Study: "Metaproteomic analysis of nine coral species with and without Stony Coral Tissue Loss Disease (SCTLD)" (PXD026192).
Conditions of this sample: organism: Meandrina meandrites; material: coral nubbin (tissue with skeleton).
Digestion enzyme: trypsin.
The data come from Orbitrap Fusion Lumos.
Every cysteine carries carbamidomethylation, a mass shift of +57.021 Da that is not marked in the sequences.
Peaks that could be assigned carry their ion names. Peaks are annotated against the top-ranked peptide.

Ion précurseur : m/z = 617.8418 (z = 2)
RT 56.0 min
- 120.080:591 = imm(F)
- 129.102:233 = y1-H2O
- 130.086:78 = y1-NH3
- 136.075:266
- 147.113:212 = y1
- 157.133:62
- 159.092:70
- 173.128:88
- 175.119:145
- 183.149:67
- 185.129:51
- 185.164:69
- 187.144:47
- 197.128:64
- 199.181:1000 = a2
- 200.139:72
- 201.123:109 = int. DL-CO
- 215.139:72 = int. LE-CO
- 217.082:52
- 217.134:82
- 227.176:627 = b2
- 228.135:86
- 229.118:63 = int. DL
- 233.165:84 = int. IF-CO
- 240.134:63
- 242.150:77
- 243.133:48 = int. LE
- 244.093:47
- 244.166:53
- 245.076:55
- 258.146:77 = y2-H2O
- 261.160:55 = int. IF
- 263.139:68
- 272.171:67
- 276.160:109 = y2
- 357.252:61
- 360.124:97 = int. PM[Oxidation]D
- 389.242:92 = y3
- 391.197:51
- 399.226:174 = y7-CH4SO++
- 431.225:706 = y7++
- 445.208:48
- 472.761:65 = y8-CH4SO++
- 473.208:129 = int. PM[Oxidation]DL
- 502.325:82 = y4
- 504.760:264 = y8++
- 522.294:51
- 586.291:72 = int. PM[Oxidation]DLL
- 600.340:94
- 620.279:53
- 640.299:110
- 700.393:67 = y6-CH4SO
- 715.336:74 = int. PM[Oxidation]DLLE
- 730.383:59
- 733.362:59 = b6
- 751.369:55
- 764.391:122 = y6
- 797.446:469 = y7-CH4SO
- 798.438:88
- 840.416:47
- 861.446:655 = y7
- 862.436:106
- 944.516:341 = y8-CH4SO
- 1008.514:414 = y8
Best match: LIFPM[Oxidation]DLLEK
Posterior probability: 99%
Precursor mass error: +0.9 ppm
Share of listed intensity explained: 75%
Bonds covered: 7 of 9
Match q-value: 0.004
Stretches of unproven order: M5-D6